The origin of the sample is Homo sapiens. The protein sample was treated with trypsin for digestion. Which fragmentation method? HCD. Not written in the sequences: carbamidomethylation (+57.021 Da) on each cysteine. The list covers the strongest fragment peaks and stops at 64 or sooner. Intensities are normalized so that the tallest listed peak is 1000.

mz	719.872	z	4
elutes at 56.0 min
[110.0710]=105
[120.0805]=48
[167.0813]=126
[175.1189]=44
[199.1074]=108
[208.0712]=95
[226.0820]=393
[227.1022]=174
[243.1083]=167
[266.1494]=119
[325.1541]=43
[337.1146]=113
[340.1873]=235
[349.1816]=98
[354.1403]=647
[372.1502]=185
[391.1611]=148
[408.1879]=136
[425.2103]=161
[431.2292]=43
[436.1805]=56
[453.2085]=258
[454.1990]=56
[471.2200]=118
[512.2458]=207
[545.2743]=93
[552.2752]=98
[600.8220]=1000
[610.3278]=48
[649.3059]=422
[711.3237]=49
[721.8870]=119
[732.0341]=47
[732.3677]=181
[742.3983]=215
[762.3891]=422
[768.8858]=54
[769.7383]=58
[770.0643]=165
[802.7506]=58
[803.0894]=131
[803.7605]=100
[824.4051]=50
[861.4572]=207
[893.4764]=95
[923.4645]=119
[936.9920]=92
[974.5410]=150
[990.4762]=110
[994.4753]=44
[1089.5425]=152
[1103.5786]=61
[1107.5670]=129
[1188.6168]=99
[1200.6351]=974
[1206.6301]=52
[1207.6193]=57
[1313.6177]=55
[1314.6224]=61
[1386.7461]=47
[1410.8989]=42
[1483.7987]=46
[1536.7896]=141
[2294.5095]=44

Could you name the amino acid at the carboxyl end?
R = arginine.

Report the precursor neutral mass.
By the relation M = (m/z − 1.00728) × 4, M is 2875.459 Da.

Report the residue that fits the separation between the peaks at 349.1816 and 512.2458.
The separation is 163.0642, consistent with tyrosine (Y) at residue mass 163.0633.

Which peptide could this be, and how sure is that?
ENQVVLGQHSGPFPSVPELVLHYSSR [0.99]

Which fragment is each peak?
y10(2+) 600.82, y10 1200.64, b3-H2O 354.14, y6 762.39, y5 649.31, b2-H2O 226.08, b4-H2O 453.21, internal-PEL 340.19, y13(2+) 742.40, y7 861.46, y4 512.25, b3 372.15, internal-PE 227.10, internal-NQ 243.11, y8 974.54, y22(3+) isotope 803.09, b4 471.22, internal-PE-CO 199.11, imm H 110.07, y3 349.18, b5-H2O 552.28, y9 1103.58, y21(3+) 769.74, y22(3+) 802.75, b4-NH3 454.20, imm F 120.08, y20(3+) 732.03, y12 1386.75, y13 1483.80, y1 175.12, y7(2+) 431.23, y5(2+) 325.15

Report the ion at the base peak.
m/z 600.8220 is y10(2+): the last 10 residues (PELVLHYSSR), charge 2+.